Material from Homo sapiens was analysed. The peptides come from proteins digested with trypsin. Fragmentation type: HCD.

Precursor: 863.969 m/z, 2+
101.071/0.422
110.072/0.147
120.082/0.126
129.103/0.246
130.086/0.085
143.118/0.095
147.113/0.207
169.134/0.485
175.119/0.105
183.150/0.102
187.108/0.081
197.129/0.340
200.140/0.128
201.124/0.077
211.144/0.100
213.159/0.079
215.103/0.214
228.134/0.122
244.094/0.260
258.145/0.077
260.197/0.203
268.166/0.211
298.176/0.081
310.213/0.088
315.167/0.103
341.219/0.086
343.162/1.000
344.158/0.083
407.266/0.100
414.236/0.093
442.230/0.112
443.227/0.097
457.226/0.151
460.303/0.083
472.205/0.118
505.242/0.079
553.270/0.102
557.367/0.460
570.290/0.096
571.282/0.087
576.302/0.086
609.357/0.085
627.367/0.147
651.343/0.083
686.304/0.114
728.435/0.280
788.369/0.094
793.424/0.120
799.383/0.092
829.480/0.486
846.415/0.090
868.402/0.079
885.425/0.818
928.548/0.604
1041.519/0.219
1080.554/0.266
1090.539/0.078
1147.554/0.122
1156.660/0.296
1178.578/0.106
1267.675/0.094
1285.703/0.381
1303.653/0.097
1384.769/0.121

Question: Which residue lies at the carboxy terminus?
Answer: Residue: lysine (K).

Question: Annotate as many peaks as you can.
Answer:
| m/z | ion |
|---|---|
| 101.071 | immonium Q |
| 129.103 | y(1)-H2O |
| 130.086 | y(1)-NH3 |
| 147.113 | y(1) |
| 187.108 | a(2) |
| 200.140 | int QV-CO |
| 201.124 | int VT |
| 213.159 | int IV |
| 215.103 | b(2) |
| 228.134 | int QV |
| 244.094 | int DQ |
| 258.145 | int VTG |
| 260.197 | y(2) |
| 298.176 | int PTV |
| 315.167 | a(3) |
| 343.162 | b(3) |
| 414.236 | a(4) |
| 442.230 | b(4) |
| 472.205 | int DQVQ(+0.98) |
| 557.367 | y(5) |
| 686.304 | b(6) |
| 728.435 | y(7) |
| 799.383 | b(7) |
| 829.480 | y(8) |
| 928.548 | y(9) |
| 1156.660 | y(11) |
| 1285.703 | y(12) |
| 1384.769 | y(13) |

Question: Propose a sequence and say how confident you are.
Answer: VDQVQ(+0.98)DIVTGNPTVIK (99%)
Looks chimeric with: PVAATMC(+57.02)IGPEGDLHGVPPGEC(+57.02)AVR, charge 3, m/z 864.08; its peaks: y(1) 175.119, b(2) 197.129, b(3) 268.166, y(7) 788.369, y(8) 885.425, y(10) 1041.519, y(11) 1178.578